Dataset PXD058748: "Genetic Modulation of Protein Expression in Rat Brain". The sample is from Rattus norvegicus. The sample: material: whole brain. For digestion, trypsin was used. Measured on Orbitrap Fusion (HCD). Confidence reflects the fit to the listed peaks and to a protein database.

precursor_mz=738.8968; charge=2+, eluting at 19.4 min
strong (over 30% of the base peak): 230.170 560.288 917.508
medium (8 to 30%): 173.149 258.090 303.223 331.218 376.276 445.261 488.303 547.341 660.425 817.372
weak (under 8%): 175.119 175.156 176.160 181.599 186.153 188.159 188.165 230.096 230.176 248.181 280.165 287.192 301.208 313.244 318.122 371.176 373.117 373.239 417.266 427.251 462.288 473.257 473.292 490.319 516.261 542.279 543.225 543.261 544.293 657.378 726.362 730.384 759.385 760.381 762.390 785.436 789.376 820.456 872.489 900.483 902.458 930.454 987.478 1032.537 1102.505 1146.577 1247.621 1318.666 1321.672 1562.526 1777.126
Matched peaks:
  376.276 y1 +K(+229.16)
  490.319 y2 +N
  547.341 y3 +G
  660.425 y4 +L
  820.456 y5 +C(+57.02)
  917.508 y6 +P
  1032.537 y7 +D
  1146.577 y8 +N
  331.218 b1 +(+229.16)-T
  445.261 b2 +N
  560.288 b3 +D
  817.372 b5 +PC(+57.02)
  930.454 b6 +L
  987.478 b7 +G
  473.292 y2-NH3
  900.483 y6-NH3
  427.251 b2-H2O
  542.279 b3-H2O
  543.261 b3-NH3
  303.223 a1
  417.266 a2
  789.376 a5
  902.458 a6
  730.384 precursor-NH3++
  230.096 internal PC(+57.02)-CO
  258.090 internal PC(+57.02)
  371.176 internal PC(+57.02)L
  373.117 internal DPC(+57.02)
  230.170 whole tag
Likeliest peptide: (+229.16)-TNDPC(+57.02)LGNK(+229.16) (almost certain, 99%)
Modified residues: a TMT 6/10/11-plex tag on the N-terminus, carbamidomethylation on C5 and a TMT 6/10/11-plex tag on K9
Calculated monoisotopic mass: 1475.7808 Da
Precursor error: -1.2 ppm
Share of listed intensity explained: 74%
Bond coverage: 8 of 8
Protein: Slit guidance ligand 2 (Slit2, A0A8I6A6K5)
Location: 1384-1392
Species: Rattus norvegicus
Precursor neutral mass: 1475.779 Da
Stretches of unproven order: none